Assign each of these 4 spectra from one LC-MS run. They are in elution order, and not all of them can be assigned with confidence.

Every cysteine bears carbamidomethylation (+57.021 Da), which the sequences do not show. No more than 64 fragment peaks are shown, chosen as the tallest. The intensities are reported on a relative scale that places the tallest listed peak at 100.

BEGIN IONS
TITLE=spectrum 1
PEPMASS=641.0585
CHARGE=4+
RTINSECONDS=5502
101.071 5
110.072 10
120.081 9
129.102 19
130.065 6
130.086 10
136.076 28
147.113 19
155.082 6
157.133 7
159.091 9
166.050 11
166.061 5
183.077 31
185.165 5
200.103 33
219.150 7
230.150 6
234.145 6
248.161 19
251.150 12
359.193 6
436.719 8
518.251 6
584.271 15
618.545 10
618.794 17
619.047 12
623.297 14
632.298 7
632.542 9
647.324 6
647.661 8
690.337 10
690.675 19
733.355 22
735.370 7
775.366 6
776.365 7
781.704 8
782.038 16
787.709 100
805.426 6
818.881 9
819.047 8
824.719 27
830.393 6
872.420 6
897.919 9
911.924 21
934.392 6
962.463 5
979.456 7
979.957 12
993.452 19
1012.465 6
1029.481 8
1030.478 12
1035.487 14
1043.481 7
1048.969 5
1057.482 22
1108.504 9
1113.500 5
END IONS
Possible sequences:
  AQYEEIANRSRTEAESWYQTK with an M+1 precursor - leaning
  AQYEEIAN(deam)RSRTEAESWYQTK - doubtful
What each peak is (top candidate):
- 101.071: immonium Q
- 129.102: y1-H2O
- 130.086: y1-NH3
- 136.076: immonium Y
- 147.113: y1
- 159.091: immonium W
- 183.077: b2-NH3
- 200.103: b2
- 230.150: y2-H2O
- 248.161: y2
- 359.193: y3-NH3
- 647.324: y16^3
- 647.661: y16^3 13C
- 690.337: y17^3
- 690.675: y17^3 13C
- 733.355: y18^3
- 787.709: y19^3
- 830.393: y20^3
- 1012.465: y8

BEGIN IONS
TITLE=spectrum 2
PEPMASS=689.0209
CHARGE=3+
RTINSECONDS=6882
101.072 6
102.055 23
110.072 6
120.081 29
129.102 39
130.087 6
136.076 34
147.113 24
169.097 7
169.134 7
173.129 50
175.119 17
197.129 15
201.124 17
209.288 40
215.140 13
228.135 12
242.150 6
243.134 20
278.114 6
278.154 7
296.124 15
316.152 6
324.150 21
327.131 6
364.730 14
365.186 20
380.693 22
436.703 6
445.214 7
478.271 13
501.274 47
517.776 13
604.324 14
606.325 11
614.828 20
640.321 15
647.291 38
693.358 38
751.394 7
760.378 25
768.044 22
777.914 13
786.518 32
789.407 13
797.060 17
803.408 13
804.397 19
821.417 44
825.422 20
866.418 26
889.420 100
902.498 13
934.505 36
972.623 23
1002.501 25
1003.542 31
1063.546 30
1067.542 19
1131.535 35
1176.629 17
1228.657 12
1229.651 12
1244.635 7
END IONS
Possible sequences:
  RTM(ox)QNLEIELQSQLSMK - fairly confident
Modified residues: oxidation on M3
Molecular formula: C85H149N25O30S2
Monoisotopic mass: 2064.0344 Da
Precursor error: +3.1 ppm
What each peak is:
- 101.072: immonium Q
- 102.055: immonium E
- 129.102: y1-H2O
- 130.087: y1-NH3
- 147.113: y1
- 173.129: internal LS-CO
- 201.124: internal LS
- 215.140: internal LE-CO
- 228.135: internal NL
- 242.150: internal LQ
- 243.134: internal LE
- 278.154: y2
- 324.150: b5^2
- 365.186: y3
- 380.693: b6^2
- 436.703: b7-NH3^2
- 445.214: b7^2
- 478.271: y4
- 606.325: y5
- 647.291: b5
- 693.358: y6
- 760.378: b6
- 803.408: y7-H2O
- 804.397: y7-NH3
- 821.417: y7
- 825.422: b7-CH4SO
- 889.420: b7
- 934.505: y8
- 1002.501: b8
- 1063.546: y9
- 1067.542: b9-CH4SO
- 1131.535: b9
- 1176.629: y10
- 1244.635: b10

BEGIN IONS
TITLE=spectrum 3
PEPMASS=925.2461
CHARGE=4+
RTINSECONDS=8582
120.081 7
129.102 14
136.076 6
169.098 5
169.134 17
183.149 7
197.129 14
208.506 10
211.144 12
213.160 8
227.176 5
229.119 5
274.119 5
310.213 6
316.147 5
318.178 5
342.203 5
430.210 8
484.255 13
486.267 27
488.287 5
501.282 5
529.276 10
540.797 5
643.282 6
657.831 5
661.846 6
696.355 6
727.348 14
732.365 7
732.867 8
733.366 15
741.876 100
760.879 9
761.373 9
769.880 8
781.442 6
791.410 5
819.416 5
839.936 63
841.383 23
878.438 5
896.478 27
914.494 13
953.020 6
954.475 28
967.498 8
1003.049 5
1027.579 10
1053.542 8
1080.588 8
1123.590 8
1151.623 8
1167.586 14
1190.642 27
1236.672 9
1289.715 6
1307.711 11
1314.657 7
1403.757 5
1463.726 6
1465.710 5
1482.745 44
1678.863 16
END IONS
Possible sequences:
  GVPLYR(cit)HIADLAGNSEVILPVPAFNVINGGSHAGNK - fairly confident
Modified residues: citrullination on R6
Molecular formula: C166H261N47O49
Monoisotopic mass: 3696.9376 Da
Precursor error: +4.8 ppm
What each peak is:
- 120.081: immonium F
- 129.102: a2
- 136.076: immonium Y
- 169.098: internal PA
- 169.134: internal VP-CO
- 183.149: internal PL-CO
- 197.129: internal VP
- 211.144: internal PL
- 213.160: internal VI
- 227.176: internal IL
- 229.119: internal DL
- 310.213: internal VPL
- 318.178: y3
- 342.203: internal EVI
- 430.210: internal PAFN
- 529.276: internal PAFNV
- 657.831: y13^2
- 727.348: y8
- 732.867: y15-H2O^2
- 733.366: y15-NH3^2
- 741.876: y15^2
- 791.410: y16^2
- 839.936: y17^2
- 841.383: y9
- 896.478: y18^2
- 953.020: y19^2
- 954.475: y10
- 1053.542: y11
- 1123.590: b10
- 1167.586: y12
- 1236.672: b11
- 1307.711: b12
- 1314.657: y13
- 1465.710: y15-NH3
- 1482.745: y15
- 1678.863: y17

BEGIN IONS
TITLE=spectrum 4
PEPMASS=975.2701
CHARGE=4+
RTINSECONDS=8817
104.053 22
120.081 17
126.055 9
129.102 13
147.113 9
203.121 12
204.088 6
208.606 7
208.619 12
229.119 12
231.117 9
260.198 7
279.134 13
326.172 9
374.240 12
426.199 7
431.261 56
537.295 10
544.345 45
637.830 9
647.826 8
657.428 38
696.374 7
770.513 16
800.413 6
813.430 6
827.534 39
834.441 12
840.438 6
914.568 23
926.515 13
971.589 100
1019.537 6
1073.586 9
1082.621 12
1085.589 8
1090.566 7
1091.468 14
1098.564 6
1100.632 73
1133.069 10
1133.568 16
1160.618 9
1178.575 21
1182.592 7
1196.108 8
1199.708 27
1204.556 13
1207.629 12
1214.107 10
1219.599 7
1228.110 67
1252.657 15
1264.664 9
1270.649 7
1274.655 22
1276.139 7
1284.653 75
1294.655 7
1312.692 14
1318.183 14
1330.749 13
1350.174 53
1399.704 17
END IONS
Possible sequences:
  KPVNVQM(ox)LFSNPLDEPVRDCVLMVEGSGLLLGNLK - fairly confident
Modified residues: oxidation on M7
Molecular formula: C171H285N45O52S3
Monoisotopic mass: 3897.0202 Da
Precursor error: +8.0 ppm
What each peak is:
- 104.053: immonium M
- 120.081: immonium F
- 129.102: y1-H2O
- 147.113: y1
- 203.121: internal MV-CO
- 229.119: internal LD
- 231.117: internal MV
- 260.198: y2
- 326.172: internal PLD
- 374.240: y3
- 431.261: y4
- 537.295: b9^2
- 544.345: y5
- 637.830: b11^2
- 657.428: y6
- 770.513: y7
- 800.413: b14^2
- 813.430: b7
- 827.534: y8
- 914.568: y9
- 926.515: b8
- 971.589: y10
- 1073.586: b9
- 1082.621: y11-H2O
- 1085.589: y20^2
- 1098.564: b19^2
- 1100.632: y11
- 1160.618: b10
- 1178.575: b20^2
- 1199.708: y12
- 1207.629: y22^2
- 1219.599: b21-NH3^2
- 1228.110: b21^2
- 1274.655: b11
- 1276.139: b22-NH3^2
- 1284.653: b22^2
- 1312.692: y24^2
- 1330.749: y13
- 1350.174: b23^2
- 1399.704: b24^2

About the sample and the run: Species of origin: Homo sapiens. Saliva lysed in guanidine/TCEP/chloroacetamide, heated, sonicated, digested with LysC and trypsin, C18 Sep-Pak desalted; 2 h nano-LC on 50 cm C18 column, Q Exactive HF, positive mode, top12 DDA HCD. Conditions of this sample: material: stimulated saliva; extract: LysC and trypsin digest; method: nano-LC C18 reversed phase, Q Exactive HF, top12 DDA HCD. Proteins were digested with trypsin. The fragments were produced by HCD.